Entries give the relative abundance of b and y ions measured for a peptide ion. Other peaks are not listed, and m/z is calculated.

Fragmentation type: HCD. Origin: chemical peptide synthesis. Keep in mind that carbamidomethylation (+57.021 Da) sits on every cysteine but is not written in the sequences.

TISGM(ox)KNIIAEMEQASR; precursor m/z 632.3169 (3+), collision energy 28
175.1190 11 y1
215.1390 38 b2
262.1510 7 y2
302.1711 3 b3
333.1881 17 y3
374.6866 4 b7^2
431.2286 15 b8^2
461.2467 27 y4
590.2892 43 y5
721.3298 44 y6
748.3658 18 b7
781.8813 20 b14^2
840.9058 67 y15^2
850.3723 40 y7
861.4499 45 b8
921.4095 100 y8
974.5339 4 b9
1034.4935 16 y9

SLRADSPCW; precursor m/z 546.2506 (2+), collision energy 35
201.1234 6 b2
205.0972 36 y1
315.6639 4 b6^2
357.2245 6 b3
364.1903 10 b7^2
365.1278 12 y2
428.2616 2 b4
444.2056 2 b8^2
462.1806 8 y3
543.2885 52 b5
549.2126 1 y4
630.3206 100 b6
727.3734 4 b7
887.4040 38 b8
891.3777 4 y7

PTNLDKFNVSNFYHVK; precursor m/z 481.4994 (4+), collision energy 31
147.1128 32 y1
199.1077 37 b2
246.1812 29 y2
273.6554 9 y4^2
313.1506 32 b3
347.1896 27 y5^2
383.2401 78 y3
404.2110 10 y6^2
408.7162 6 b7^2
426.2347 22 b4
447.7271 18 y7^2
465.7376 45 b8^2
497.2613 11 y8^2
499.9210 4 y12^3
515.2719 21 b9^2
541.2617 46 b5
546.3035 100 y4
554.2827 5 y9^2
558.7878 14 b10^2
575.6300 7 y14^3
609.3126 15 y15^3
615.8093 21 b11^2
627.8170 8 y10^2
669.3566 12 b6
689.3435 6 b12^2
691.8644 10 y11^2
693.3719 59 y5
749.3779 22 y12^2
805.9199 19 y13^2
807.4148 68 y6
816.4250 8 b7
862.9414 6 y14^2
894.4468 64 y7
930.4680 6 b8
993.5153 7 y8
1116.5684 5 b10
1254.6266 6 y10

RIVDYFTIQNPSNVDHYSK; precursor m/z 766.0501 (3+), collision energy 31
147.1128 9 y1
199.1077 4 y3^2
234.1448 12 y2
397.2082 11 y3
397.7134 6 b6^2
448.2372 25 b7^2
484.2878 33 b4
523.7487 39 y9^2
534.2671 28 y4
580.7702 7 y10^2
625.8300 6 b10^2
647.3511 50 b5
649.2940 18 y5
701.3415 11 y12^2
748.3624 17 y6
794.4196 51 b6
862.4053 17 y7
895.4672 100 b7
949.4374 25 y8
1008.5513 49 b8
1046.4901 91 y9
1136.6099 21 b9
1160.5331 37 y10
1250.6528 25 b10
1288.5917 10 y11

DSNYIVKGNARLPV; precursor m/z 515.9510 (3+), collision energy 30
118.0863 10 y1
203.0663 25 b2
215.1390 31 y2
317.1092 15 b3
328.2231 9 y3
427.7640 80 y8^2
477.2982 97 y9^2
480.1725 9 b4
484.3242 6 y4
533.8402 81 y10^2
555.3613 11 y5
615.3719 100 y11^2
666.3569 8 b12^2
669.4042 12 y6
672.3933 63 y12^2
715.9094 10 y13^2
726.4257 75 y7
854.5207 36 y8
953.5891 22 y9

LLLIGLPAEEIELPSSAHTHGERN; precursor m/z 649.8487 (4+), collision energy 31
227.1754 28 b2
289.1619 2 y2
306.6461 1 y5^2
340.2595 16 b3
357.1699 1 y6^2
398.1866 10 y11^3
418.2045 1 y3
425.6994 3 y7^2
435.8813 1 y12^3
453.3435 3 b4
461.2179 1 y8^2
475.2259 6 y4
504.7339 4 y9^2
510.3650 14 b5
548.2499 8 y10^2
596.7763 100 y11^2
612.2849 8 y5
623.4490 12 b6
653.3184 28 y12^2
658.6486 22 y18^3
696.3433 2 y19^3
713.3325 8 y6
717.8397 25 y13^2
774.3817 10 y14^2
791.5389 1 b8
838.9030 6 y15^2
850.3914 5 y7
903.4243 6 y16^2
920.5815 2 b9
921.4285 2 y8
938.9428 4 y17^2
987.4692 13 y18^2
1008.4606 2 y9
1049.6241 6 b10
1072.5220 1 y20^2
1095.4926 2 y10
1192.5454 10 y11
1291.7507 2 b12
1305.6294 1 y12
1434.6720 1 y13

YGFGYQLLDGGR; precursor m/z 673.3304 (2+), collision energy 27
175.1190 3 y1
221.0921 31 b2
232.1404 2 y2
289.1619 41 y3
368.1605 17 b3
379.7114 3 y7^2
404.1888 43 y4
425.1819 19 b4
461.2431 6 y8^2
489.7538 2 y9^2
517.2729 59 y5
563.2880 39 y10^2
588.2453 9 b5
591.7988 10 y11^2
630.3569 72 y6
716.3038 8 b6
758.4155 77 y7
829.3879 7 b7
921.4789 41 y8
942.4720 3 b8
978.5003 100 y9
1057.4989 4 b9
1125.5687 17 y10
1182.5902 24 y11

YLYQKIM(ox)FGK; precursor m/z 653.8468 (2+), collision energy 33
147.1128 19 y1
204.1343 33 y2
277.1547 100 b2
351.2027 36 y3
434.2415 34 y7^2
440.2180 10 b3
498.2381 49 y4
515.7731 59 y8^2
568.2766 4 b4
572.3152 32 y9^2
611.3221 50 y5
739.4171 70 y6
809.4556 7 b6
867.4757 41 y7
956.4910 3 b7
1030.5391 84 y8
1143.6230 6 y9

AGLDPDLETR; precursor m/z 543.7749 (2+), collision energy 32
129.0659 5 b2
175.1190 4 y1
242.1499 13 b3
276.1666 10 y2
357.1768 14 b4
365.6901 28 y6^2
405.2092 4 y3
423.2036 4 y7^2
454.2296 1 b5
518.2933 18 y4
633.3203 9 y5
682.3406 1 b7
730.3730 100 y6
845.4000 22 y7
958.4840 2 y8
1015.5055 1 y9

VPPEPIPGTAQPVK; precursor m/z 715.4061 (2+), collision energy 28
147.1128 2 y1
197.1284 17 b2
246.1812 1 y2
294.1812 1 b3
343.2340 5 y3
399.2294 2 y8^2
423.2238 6 b4
455.7715 1 y9^2
471.2926 1 y4
504.2979 1 y10^2
520.2766 1 b5
542.3297 1 y5
568.8192 1 y11^2
617.3455 5 y12^2
633.3607 2 b6
643.3774 1 y6
665.8719 100 y13^2
700.3988 1 y7
797.4516 13 y8
910.5356 1 y9
959.5197 1 b10
1007.5884 14 y10
1087.5782 1 b11
1136.6310 1 y11
1184.6310 1 b12
1233.6837 28 y12

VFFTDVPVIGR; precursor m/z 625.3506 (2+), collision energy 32
175.1190 4 y1
232.1404 8 y2
247.1441 54 b2
271.1765 2 y5^2
320.7107 1 y6^2
345.2245 4 y3
394.2125 6 b3
444.2929 3 y4
495.2602 2 b4
541.3456 100 y5
610.2871 5 b5
640.4141 50 y6
709.3555 1 b6
755.4410 38 y7
856.4887 54 y8
1003.5571 81 y9
1150.6255 6 y10

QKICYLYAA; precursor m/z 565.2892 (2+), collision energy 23
161.0921 100 y2
257.1608 2 b2
324.1554 34 y3
347.1731 3 b5^2
370.2449 7 b3
403.7151 20 b6^2
437.2395 4 y4
485.2468 39 b7^2
520.7653 24 b8^2
530.2755 5 b4
600.3028 3 y5
693.3389 11 b5
760.3334 1 y6
806.4229 44 b6
873.4175 2 y7
969.4863 42 b7
1001.5125 2 y8
1040.5233 5 b8

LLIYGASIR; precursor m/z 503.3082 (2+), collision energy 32
175.1190 7 y1
227.1754 65 b2
288.2030 2 y2
333.6821 2 y6^2
340.2595 7 b3
375.2350 3 y3
390.2242 2 y7^2
446.2722 5 y4
503.2936 70 y5
666.3569 100 y6
779.4410 83 y7
892.5251 9 y8